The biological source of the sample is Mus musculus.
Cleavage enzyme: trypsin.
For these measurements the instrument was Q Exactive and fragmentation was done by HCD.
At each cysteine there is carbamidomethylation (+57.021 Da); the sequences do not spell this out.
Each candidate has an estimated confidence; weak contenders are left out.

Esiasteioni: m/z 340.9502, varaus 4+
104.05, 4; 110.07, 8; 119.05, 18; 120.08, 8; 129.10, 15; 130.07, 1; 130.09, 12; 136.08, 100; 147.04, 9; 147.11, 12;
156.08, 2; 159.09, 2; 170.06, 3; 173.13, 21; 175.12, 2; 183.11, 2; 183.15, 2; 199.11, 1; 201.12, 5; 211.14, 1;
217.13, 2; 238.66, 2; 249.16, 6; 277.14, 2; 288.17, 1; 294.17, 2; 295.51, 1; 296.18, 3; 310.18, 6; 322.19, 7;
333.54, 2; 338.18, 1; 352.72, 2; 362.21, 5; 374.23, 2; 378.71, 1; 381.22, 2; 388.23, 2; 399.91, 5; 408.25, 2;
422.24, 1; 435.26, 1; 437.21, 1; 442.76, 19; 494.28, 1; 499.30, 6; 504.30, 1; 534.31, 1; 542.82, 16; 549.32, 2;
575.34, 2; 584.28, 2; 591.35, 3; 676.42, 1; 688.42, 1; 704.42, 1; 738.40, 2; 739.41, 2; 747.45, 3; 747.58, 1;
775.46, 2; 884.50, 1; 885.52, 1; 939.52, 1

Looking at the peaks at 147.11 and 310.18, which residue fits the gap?
Observed 163.07, residue mass 163.06, matched to tyrosine (Y).

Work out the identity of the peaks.
imm H	110.07
y1-H2O	129.10
y1-NH3	130.09
imm Y	136.08
y1	147.11
internal IS-CO	173.13
internal IS-H2O	183.11
internal PL-CO	183.15
internal IS	201.12
internal PL	211.14
a2	249.16
internal HR	294.17
y7 3+	295.51
y5 2+	296.18
y2	310.18
internal SIH	338.18
y9 3+	362.21
y6 2+	374.23
y3	381.22
y10 3+	399.91
y7 2+	442.76
internal SIHR	494.28
y8 2+	499.30
internal IHRP	504.30
y9 2+	542.82
y5	591.35
y6	747.45
y7	884.50
y7 M+1	885.52

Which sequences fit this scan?
YISIHRPLAYK
Estimated confidence: confident
Also possible: nothing close

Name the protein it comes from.
Cannabinoid receptor 1 (Cnr1, P47746), residues 216 to 226.